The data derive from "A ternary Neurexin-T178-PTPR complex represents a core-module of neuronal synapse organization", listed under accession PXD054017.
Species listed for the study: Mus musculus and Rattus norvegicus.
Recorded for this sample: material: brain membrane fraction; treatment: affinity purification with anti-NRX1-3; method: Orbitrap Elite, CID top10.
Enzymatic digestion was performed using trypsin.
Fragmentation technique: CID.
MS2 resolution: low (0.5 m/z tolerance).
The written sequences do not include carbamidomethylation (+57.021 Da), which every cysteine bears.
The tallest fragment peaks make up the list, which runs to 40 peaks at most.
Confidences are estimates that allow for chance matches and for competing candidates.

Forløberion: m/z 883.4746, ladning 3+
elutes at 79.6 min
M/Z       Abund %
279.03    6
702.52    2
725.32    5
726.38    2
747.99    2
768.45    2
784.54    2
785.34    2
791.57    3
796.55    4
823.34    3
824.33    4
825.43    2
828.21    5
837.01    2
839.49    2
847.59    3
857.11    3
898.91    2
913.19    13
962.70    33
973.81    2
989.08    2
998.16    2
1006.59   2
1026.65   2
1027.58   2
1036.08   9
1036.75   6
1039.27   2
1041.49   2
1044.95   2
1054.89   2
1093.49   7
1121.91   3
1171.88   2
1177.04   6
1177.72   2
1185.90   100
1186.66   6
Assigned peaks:
b22 2+: 1185.90
b18 2+: 962.70
b17 2+: 913.19
b19 2+: 1036.08
y2: 279.03
b15 2+: 828.21
y6: 725.32
y7: 824.33
b21 2+: 1121.91
b16-H2O 2+: 847.59
b14 2+: 784.54
b6: 702.52
y7 13C: 825.43
y6 13C: 726.38
Candidate: RFISVVPSNFIGHLSGLVFNGQPY 90%
Molecular formula: C125H186N32O32
Mass error: +4.1 ppm
Bond coverage: 8 of 23
Peptide ends: one end was not made by the enzyme